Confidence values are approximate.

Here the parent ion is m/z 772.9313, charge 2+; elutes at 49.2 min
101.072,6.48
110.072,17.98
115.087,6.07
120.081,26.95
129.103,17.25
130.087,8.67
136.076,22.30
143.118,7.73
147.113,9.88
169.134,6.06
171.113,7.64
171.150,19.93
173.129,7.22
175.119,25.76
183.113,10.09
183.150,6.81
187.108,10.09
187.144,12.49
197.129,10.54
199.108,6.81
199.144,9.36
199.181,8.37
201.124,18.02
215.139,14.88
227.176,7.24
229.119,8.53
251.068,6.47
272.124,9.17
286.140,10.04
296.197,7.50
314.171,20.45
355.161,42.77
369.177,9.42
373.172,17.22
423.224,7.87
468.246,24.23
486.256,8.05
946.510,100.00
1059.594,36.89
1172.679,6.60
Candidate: GDVTILPTFVVNNR, 0.90
Chemical formula: C69H113N19O21
Theoretical neutral mass: 1543.8358 Da
Error: +7.9 ppm
Intensity explained: 69%
Bond coverage: 5 of 13
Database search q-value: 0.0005
Measured neutral mass: 1543.848 Da
Stretches of unproven order: G1-V3, P7-N13
Assigned peaks:
946.510 → y8
355.161 → b4-H2O
1059.594 → y9
120.081 → immonium F
175.119 → y1
468.246 → b5-H2O
171.150 → int. VV-CO
201.124 → int. VT
373.172 → b4
215.139 → int. TI
187.144 → int. TI-CO
197.129 → int. TI-H2O
183.113 → int. VT-H2O
199.144 → int. VV
272.124 → b3
199.181 → int. IL-CO
486.256 → b5
171.113 → int. PT-CO
227.176 → int. IL
173.129 → int. VT-CO
199.108 → int. PT
1172.679 → y10

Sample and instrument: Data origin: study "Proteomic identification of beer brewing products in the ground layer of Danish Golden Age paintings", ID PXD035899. Digestion of the proteins employed trypsin. MS2 spectra: HCD, acquired on Q Exactive HF.